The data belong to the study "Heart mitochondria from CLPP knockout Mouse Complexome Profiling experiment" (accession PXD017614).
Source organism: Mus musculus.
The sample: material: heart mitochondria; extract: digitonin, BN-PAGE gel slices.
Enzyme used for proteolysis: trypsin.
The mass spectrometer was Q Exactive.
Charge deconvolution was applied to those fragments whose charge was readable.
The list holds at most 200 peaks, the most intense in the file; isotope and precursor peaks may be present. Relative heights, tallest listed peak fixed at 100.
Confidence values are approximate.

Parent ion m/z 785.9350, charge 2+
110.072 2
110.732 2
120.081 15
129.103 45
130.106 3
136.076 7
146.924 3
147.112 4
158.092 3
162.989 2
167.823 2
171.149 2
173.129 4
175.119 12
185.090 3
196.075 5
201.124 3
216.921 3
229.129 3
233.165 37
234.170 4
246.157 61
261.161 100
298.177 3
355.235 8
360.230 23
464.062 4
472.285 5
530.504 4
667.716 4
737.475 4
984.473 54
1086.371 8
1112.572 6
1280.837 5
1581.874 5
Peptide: LFVVKPSLYYDAR (0.99)
Mods: none
Chemical formula: C76H115N17O19
Calculated mass: 1569.8555 Da
Precursor mass error: -0.0 ppm
Explained intensity: 73%
Bond coverage: 6 of 12
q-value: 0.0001
Protein: NADH dehydrogenase [ubiquinone] 1 beta subcomplex subunit 5, mitochondrial (Ndufb5, Q9CQH3)
Location: 54-66
Taxon: Mus musculus
What each peak is: 120.08 = imm F, 136.08 = imm Y, 158.09 = y1-NH3, 173.13 = internal-SL-CO, 175.12 = y1, 201.12 = internal-SL, 229.13 = y2-NH3, 233.17 = a2, 234.17 = a2 13C, 246.16 = y2, 261.16 = b2, 298.18 = internal-PSL, 360.23 = b3, 984.47 = y8, 1112.57 = y9